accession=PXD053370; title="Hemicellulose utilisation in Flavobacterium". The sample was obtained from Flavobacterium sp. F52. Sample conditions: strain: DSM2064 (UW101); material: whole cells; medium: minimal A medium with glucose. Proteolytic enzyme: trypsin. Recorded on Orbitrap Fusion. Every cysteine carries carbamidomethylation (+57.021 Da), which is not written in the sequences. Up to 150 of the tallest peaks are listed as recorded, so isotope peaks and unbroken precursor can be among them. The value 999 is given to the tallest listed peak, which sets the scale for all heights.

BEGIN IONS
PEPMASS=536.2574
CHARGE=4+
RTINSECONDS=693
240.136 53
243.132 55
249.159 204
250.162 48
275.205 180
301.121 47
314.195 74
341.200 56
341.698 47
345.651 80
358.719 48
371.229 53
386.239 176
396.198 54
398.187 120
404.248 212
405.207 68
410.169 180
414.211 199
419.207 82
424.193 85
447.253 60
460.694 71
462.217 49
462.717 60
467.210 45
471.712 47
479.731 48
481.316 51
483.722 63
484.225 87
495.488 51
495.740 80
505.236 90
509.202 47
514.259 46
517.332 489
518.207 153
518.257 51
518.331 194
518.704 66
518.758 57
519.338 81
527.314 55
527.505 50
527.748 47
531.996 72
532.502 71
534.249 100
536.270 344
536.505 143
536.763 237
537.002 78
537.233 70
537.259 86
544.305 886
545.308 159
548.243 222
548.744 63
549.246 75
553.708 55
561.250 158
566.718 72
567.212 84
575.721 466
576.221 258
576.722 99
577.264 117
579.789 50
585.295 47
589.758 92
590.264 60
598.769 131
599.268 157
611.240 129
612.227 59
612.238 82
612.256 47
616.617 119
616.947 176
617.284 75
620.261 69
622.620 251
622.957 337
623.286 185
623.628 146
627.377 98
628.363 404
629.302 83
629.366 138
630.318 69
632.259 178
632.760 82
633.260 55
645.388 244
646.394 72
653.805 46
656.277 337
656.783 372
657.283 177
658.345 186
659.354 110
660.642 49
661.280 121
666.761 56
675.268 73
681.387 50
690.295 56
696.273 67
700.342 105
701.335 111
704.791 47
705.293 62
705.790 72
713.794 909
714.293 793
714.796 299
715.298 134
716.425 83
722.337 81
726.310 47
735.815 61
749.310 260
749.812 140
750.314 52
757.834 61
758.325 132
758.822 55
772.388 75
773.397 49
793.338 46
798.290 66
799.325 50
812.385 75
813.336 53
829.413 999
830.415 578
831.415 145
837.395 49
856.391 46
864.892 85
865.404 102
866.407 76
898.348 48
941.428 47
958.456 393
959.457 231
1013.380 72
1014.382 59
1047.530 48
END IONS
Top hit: YLHSQAHEETDDAQIEKK
Assignment confidence: 99%
Molecular formula: C91H140N26O34 | Monoisotopic mass: 2141.0025 Da | Precursor mass error: -0.9 ppm | Matched intensity: 46% | Bond coverage: 15 of 17 | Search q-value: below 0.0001 | Order not shown by the fragments: S4-Q5
Assignments:
* 249.159 = a2
* 250.162 = a2+i
* 275.205 = y2
* 314.195 = y5-H2O²⁺
* 358.719 = y6²⁺
* 371.229 = internal IEK
* 386.239 = y3-H2O
* 396.198 = b3-H2O
* 404.248 = y3
* 414.211 = b3
* 419.207 = b7²⁺
* 424.193 = internal HSQA
* 483.722 = b8²⁺
* 495.488 = y17⁴⁺
* 495.740 = y17⁴⁺+i
* 505.236 = y13³⁺
* 517.332 = y4
* 518.331 = y4+i
* 519.338 = y4+2i
* 531.996 = precursor-NH3⁴⁺
* 548.243 = b9²⁺
* 548.744 = b9²⁺+i
* 549.246 = b9²⁺+2i
* 579.789 = y10-H2O²⁺
* 589.758 = b10-H2O²⁺
* 590.264 = b10-H2O²⁺+i
* 598.769 = b10²⁺
* 599.268 = b10²⁺+i
* 622.620 = y16³⁺
* 622.957 = y16³⁺+i
* 623.286 = y16³⁺+2i
* 627.377 = y5-H2O
* 628.363 = y5-NH3
* 629.302 = b5
* 629.366 = y5-NH3+i
* 645.388 = y5
* 646.394 = y5+i
* 656.277 = b11²⁺
* 656.783 = b11²⁺+i
* 657.283 = b11²⁺+2i
* 700.342 = b6
* 704.791 = b12-H2O²⁺
* 705.293 = b12-H2O²⁺+i
* 705.790 = b12-H2O²⁺+2i
* 713.794 = b12²⁺
* 714.293 = b12²⁺+i
* 714.796 = b12²⁺+2i
* 715.298 = b12²⁺+3i
* 716.425 = y6
* 749.310 = b13²⁺
* 749.812 = b13²⁺+i
* 750.314 = b13²⁺+2i
* 812.385 = y14-H2O²⁺
* 813.336 = b14²⁺
* 837.395 = b7
* 856.391 = y15-NH3²⁺
* 864.892 = y15²⁺
* 1047.530 = y9
Probably co-isolated: LEGNNPGGSVK (2+, m/z 536.27): b2 243.132, y5 447.253, y6 544.305, y7 658.345, y8 772.388, y9 829.413, y10 958.456